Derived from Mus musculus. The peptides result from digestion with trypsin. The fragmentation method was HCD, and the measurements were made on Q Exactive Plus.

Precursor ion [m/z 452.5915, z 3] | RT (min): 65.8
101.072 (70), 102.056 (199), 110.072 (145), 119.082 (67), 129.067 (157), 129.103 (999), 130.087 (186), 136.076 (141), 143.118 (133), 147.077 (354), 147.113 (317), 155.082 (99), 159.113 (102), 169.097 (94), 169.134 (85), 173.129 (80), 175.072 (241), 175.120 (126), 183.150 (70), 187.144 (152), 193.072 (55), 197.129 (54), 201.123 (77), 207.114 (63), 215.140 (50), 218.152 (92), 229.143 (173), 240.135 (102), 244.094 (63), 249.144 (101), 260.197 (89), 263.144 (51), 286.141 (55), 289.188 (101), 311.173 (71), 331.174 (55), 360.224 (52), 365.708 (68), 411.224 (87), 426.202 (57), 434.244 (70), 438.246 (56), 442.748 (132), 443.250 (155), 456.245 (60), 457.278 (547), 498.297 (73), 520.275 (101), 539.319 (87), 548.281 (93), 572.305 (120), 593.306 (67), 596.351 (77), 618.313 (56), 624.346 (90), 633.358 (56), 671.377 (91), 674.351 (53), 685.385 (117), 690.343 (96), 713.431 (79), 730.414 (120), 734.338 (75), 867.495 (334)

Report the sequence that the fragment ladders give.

The neutral mass is 1354.753 Da for the 3+ precursor at m/z 452.5915.

For the y series, read from the C-terminus and start from water plus a proton (19.018):
y1 147.113: +128.095 = K
y2 218.152: +71.039 = A
y3 289.188: +71.036 = A
y4 360.224: +71.036 = A
y5 457.278: +97.054 = P
y6 572.305: +115.027 = D
y7 671.377: +99.072 = V
y9 867.495: +196.118 = possibly P + V (order not shown)
Step from the final y ion to the whole peptide (MH+): 488.26 = an unassigned stretch

The b-ion series, read from the N-terminus, with a start of 1.007 (one proton):
b2 175.072: +174.065 = possibly A + C, or S + S (order not shown)
b 685.385: +510.313 = an unassigned stretch

b 175.072 plus y 867.495 differs from the neutral mass plus two protons by 314.20 = an unassigned stretch

Result: <174.065><314.20><196.118>VDPAAAK, incomplete where a mass is shown.

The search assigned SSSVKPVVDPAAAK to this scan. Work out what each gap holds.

Gap 174.065 -> SS (174.064)
Gap 314.20 -> SVK (314.195)
Gap 196.118 -> PV (196.121)
Whole peptide: calculated 1354.746 Da, measured 1354.753.

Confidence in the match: almost certain
Fragment assignments:
129.103	y1-H2O
130.087	y1-NH3
147.077	a2
147.113	y1
175.072	b2
201.123	y2-NH3
218.152	y2
229.143	y5^2
240.135	int. PAA
244.094	b3-H2O
289.188	y3
311.173	int. PAAA
360.224	y4
411.224	int. PVVD
457.278	y5
498.297	y10^2
539.319	y11-NH3^2
572.305	y6
671.377	y7
685.385	b7
867.495	y9